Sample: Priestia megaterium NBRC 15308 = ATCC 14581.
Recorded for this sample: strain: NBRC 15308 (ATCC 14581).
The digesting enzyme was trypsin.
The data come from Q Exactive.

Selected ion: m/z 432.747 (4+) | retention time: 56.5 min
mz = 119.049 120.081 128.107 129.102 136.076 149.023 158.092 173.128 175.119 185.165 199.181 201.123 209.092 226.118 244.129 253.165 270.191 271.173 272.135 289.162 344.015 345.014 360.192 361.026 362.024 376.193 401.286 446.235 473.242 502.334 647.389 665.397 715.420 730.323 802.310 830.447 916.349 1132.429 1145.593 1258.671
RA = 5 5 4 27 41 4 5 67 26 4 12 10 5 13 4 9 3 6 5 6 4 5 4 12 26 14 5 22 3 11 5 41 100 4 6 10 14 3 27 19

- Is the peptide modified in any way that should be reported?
  No, none.

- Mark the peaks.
  158.092 = y1-NH3, 175.119 = y1, 199.181 = a2, 446.235 = y4, 473.242 = y8++, 715.420 = y6, 830.447 = y7, 1145.593 = y10, 1258.671 = y11

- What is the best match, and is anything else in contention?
  LLDKISLDDIRPSSR (0.99)